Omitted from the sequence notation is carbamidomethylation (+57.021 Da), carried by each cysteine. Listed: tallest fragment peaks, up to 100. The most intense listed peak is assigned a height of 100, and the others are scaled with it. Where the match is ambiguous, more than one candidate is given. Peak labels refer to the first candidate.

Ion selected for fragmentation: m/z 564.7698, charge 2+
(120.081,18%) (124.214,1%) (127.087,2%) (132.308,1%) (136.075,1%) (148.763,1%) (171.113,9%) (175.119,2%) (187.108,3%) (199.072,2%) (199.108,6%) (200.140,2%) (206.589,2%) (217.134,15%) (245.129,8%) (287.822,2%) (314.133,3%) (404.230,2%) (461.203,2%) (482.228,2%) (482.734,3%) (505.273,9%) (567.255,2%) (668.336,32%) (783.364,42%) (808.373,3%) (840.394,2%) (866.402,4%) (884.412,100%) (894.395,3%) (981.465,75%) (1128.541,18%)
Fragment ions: {"175.12": "y1", "404.23": "y3", "505.27": "y4", "668.34": "y5", "783.36": "y6", "884.41": "y7", "981.47": "y8", "245.13": "b2", "461.20": "b4", "866.40": "y7-H2O", "482.23": "y8-H2O 2+", "217.13": "a2", "171.11": "int(PT-CO)", "199.11": "int(PT)", "314.13": "int(PTD)", "120.08": "F immonium", "136.08": "Y immonium"}
Call: FPTDYTQTR
How sure: 99%
Elemental formula: C50H73N13O17
Mass error: +0.3 ppm
Explained intensity: 87%
Measured neutral mass: 1127.525 Da
Order taken from the database: Q7-T8

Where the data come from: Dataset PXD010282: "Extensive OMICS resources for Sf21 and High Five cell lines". The study covers Spodoptera frugiperda and Trichoplusia ni. Experimental condition: strain: High Five; material: cells; extract: tryptic peptides, high pH reversed-phase prefractionated; method: MaxQuant Andromeda peak list, HCD FTMS. The digesting enzyme was trypsin. Where isotope peaks gave a fragment's charge, it was converted to its singly charged m/z.